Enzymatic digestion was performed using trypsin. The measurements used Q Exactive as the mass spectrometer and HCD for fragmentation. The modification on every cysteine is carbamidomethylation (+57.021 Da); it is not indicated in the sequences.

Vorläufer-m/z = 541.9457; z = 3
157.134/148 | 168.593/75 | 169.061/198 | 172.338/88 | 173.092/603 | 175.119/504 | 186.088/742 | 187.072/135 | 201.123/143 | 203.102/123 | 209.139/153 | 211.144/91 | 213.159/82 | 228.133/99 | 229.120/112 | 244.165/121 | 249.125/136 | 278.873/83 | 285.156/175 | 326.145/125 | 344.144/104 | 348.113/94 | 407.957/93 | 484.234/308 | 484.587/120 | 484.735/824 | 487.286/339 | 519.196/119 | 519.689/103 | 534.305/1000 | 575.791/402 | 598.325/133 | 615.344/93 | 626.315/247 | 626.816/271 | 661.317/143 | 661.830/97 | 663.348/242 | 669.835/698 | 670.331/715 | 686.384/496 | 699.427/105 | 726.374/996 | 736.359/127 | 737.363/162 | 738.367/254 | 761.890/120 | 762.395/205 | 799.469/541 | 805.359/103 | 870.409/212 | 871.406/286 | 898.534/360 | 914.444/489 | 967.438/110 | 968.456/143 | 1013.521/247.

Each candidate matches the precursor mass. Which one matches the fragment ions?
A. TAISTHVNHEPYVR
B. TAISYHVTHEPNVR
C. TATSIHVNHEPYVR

Answer: A

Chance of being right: 0.99
Peak labels:
* 534.305 = y4
* 726.374 = y12(2+)
* 670.331 = y11(2+) 13C
* 669.835 = y11(2+)
* 173.092 = b2
* 175.119 = y1
* 914.444 = y7
* 575.791 = y9(2+)
* 626.816 = y10(2+) 13C
* 1013.521 = y8
* 626.315 = y10(2+)
* 663.348 = y5
* 762.395 = y13(2+) 13C
* 661.317 = y11-NH3(2+)
* 326.145 = internal STH
* 484.587 = y12(3+)
* 761.890 = y13(2+)